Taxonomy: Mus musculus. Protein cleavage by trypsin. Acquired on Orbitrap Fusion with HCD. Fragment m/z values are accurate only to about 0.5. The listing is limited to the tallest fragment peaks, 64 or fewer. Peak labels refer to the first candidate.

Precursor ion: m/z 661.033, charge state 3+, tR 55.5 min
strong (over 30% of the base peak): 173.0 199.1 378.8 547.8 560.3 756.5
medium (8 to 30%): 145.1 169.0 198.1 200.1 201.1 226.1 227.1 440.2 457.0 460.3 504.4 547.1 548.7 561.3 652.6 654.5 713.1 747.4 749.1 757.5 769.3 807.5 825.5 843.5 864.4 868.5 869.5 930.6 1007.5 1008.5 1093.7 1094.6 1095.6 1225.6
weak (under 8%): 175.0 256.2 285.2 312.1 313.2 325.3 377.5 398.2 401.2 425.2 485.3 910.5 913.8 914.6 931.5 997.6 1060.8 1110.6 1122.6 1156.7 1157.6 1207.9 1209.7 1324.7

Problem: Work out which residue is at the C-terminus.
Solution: R, arginine.

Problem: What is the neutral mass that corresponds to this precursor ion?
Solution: In daltons, 1980.077, from (m/z − 1.00728) × 3.

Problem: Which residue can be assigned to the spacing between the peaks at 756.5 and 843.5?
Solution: gap=87.0; residue=serine (S); residue mass=87.0

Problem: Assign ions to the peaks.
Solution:
175.0  y1
560.3  y6
756.5  y8
378.8  y8^2
843.5  y9
930.6  y10
1156.7  y12
749.1  y15^2
201.1  b2
825.5  b7
1225.6  b11
398.2  y4-H2O
807.5  b7-H2O
173.0  a2 or y3^2
561.3  y6 M+1
757.5  y8 M+1
931.5  y10 M+1
1157.6  y12 M+1

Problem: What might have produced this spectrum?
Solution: SIFHLKVPESSPVGSAIGR
Confidence: 0.99

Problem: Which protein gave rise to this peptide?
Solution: Cadherin-12 (Cdh12, Q5RJH3), residues 272 to 290.

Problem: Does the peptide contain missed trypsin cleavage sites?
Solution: Cleavage did not occur after K6; the total is 1.